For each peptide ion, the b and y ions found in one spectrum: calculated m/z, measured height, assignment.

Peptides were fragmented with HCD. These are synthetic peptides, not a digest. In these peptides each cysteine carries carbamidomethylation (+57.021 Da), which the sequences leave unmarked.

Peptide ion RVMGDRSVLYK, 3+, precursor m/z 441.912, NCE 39
147.113: 74 <y1>
256.177: 11 <b2>
310.176: 33 <y2>
358.187: 67 <b6(2+)>
387.217: 8 <b3>
401.703: 100 <b7(2+)>
444.239: 7 <b4>
451.237: 97 <b8(2+)>
507.779: 49 <b9(2+)>
559.266: 39 <b5>
589.311: 6 <b10(2+)>
901.467: 8 <b8>

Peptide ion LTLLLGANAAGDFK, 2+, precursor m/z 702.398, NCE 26
147.113: 1 <y1>
215.139: 11 <b2>
294.181: 6 <y2>
328.223: 24 <b3>
409.208: 2 <y3>
441.307: 32 <b4>
466.230: 6 <y4>
482.248: 4 <y10(2+)>
537.267: 5 <y5>
538.790: 4 <y11(2+)>
554.391: 8 <b5>
595.332: 4 <y12(2+)>
608.304: 4 <y6>
611.413: 1 <b6>
682.450: 1 <b7>
722.347: 11 <y7>
793.384: 13 <y8>
850.405: 100 <y9>
867.530: 1 <b9>
963.489: 59 <y10>
1076.573: 21 <y11>
1189.658: 9 <y12>
1290.705: 1 <y13>

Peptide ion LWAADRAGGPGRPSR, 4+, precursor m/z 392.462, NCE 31
175.119: 3 <y1>
300.171: 3 <b2>
337.525: 10 <y10(3+)>
359.204: 5 <y3>
375.867: 2 <y11(3+)>
392.215: 4 <y8(2+)>
399.546: 7 <y12(3+)>
423.225: 100 <y13(3+)>
427.733: 6 <y9(2+)>
485.252: 58 <y14(3+)>
634.334: 1 <y13(2+)>

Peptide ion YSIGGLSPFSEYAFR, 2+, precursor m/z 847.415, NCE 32
175.119: 8 <y1>
251.103: 19 <b2>
322.187: 4 <y2>
393.224: 7 <y3>
421.208: 2 <b4>
460.219: 3 <y7(2+)>
478.230: 3 <b5>
508.745: 10 <y8(2+)>
552.261: 6 <y9(2+)>
556.288: 11 <y4>
591.314: 2 <b6>
685.330: 4 <y5>
722.367: 2 <y13(2+)>
772.362: 10 <y6>
919.431: 8 <y7>
1016.484: 100 <y8>
1103.516: 71 <y9>
1216.600: 13 <y10>
1273.621: 21 <y11>
1330.643: 55 <y12>
1443.727: 6 <y13>
1530.759: 2 <y14>

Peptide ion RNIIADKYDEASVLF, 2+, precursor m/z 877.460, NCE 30
166.086: 7 <y1>
271.151: 8 <b2>
279.170: 35 <y2>
378.239: 4 <y3>
384.235: 27 <b3>
406.243: 4 <b7(2+)>
487.775: 6 <b8(2+)>
497.319: 95 <b4>
536.308: 3 <y5>
545.288: 44 <b9(2+)>
568.357: 67 <b5>
609.809: 26 <b10(2+)>
645.328: 41 <b11(2+)>
683.383: 100 <b6>
688.844: 57 <b12(2+)>
738.378: 62 <b13(2+)>
794.920: 38 <b14(2+)>
811.478: 26 <b7>
974.542: 19 <b8>
1071.536: 7 <y9>
1089.569: 36 <b9>
1218.611: 24 <b10>
1289.648: 19 <b11>
1376.680: 7 <b12>
1475.749: 9 <b13>

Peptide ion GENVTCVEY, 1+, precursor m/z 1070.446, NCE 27
187.071: 11 <b2>
301.114: 66 <b3>
311.124: 11 <y2>
400.183: 62 <b4>
410.192: 16 <y3>
501.230: 59 <b5>
570.223: 32 <y4>
661.261: 71 <b6>
671.271: 29 <y5>
760.329: 100 <b7>
770.339: 4 <y6>
884.382: 5 <y7>
889.372: 40 <b8>

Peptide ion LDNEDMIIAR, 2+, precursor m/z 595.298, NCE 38
175.119: 74 <y1>
229.118: 31 <b2>
246.156: 33 <y2>
343.161: 7 <b3>
359.240: 58 <y3>
472.324: 51 <y4>
587.231: 4 <b5>
603.365: 100 <y5>
718.392: 79 <y6>
847.434: 32 <y7>
944.439: 17 <b8>
961.477: 59 <y8>
1076.504: 55 <y9>

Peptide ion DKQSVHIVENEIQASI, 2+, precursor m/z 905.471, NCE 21
418.230: 10 <y4>
760.889: 60 <b13(2+)>
796.407: 100 <b14(2+)>
808.431: 10 <b7>
839.923: 70 <b15(2+)>
907.500: 10 <b8>

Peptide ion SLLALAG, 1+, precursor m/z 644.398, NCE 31
147.076: 6 <y2>
201.123: 43 <b2>
260.160: 6 <y3>
314.207: 100 <b3>
331.198: 4 <y4>
385.245: 90 <b4>
444.282: 1 <y5>
498.329: 17 <b5>
569.366: 4 <b6>

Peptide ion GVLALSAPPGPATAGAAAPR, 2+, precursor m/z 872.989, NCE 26
270.181: 4 <b3>
272.172: 2 <y2>
341.218: 9 <b4>
343.209: 1 <y3>
454.302: 4 <b5>
518.780: 1 <y12(2+)>
541.334: 3 <b6>
567.307: 79 <y13(2+)>
602.825: 3 <y14(2+)>
612.372: 9 <b7>
882.479: 2 <y10>
939.501: 3 <y11>
1036.553: 9 <y12>
1133.606: 100 <y13>
1204.643: 9 <y14>
1291.675: 12 <y15>
1404.759: 2 <y16>